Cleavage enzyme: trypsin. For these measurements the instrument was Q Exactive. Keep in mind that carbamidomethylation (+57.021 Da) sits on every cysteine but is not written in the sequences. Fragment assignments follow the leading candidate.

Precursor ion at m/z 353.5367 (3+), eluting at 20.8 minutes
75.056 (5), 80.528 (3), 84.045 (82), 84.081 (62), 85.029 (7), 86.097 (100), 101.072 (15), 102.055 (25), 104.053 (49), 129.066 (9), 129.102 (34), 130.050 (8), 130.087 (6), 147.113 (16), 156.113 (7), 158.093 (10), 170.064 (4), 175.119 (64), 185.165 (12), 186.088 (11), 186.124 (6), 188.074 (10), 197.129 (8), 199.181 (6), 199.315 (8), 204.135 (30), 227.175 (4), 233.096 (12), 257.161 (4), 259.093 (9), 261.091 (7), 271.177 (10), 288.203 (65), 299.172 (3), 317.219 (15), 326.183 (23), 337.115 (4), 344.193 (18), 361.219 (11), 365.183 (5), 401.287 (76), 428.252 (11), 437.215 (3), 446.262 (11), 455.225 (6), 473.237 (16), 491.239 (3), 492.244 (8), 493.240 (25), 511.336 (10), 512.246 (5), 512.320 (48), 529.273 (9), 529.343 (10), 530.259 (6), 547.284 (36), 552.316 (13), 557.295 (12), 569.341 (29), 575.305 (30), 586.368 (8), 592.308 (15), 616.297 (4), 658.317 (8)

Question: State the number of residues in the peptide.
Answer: 10 residues.

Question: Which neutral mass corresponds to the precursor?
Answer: Taking the proton mass 1.00728 off the m/z and then multiplying by 3 gives 1057.588 Da.

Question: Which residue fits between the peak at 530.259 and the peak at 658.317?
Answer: The match is glutamine (Q): gap 128.058, residue mass 128.059.

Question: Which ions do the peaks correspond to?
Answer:
imm. E-H2O	84.045
imm. K-NH3	84.081
imm. L/I	86.097
imm. Q	101.072
imm. E	102.055
internal AG	129.066
y1-NH3	158.093
y1	175.119
internal GQ	186.088
internal LL-CO	199.181
internal LL	227.175
b3	257.161
y2-NH3	271.177
y2	288.203
internal GQL	299.172
b4-H2O	326.183
b4	344.193
y3	401.287
b5-H2O	455.225
b5	473.237
y4-H2O	511.336
b6-H2O	512.246
y4-NH3	512.320
y4	529.343
b6	530.259
y5-NH3	569.341
y5	586.368
b7	658.317

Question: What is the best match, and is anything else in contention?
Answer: KAGSEGQLLR 0.99

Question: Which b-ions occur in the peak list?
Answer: b3, b4, b5, b6 and b7.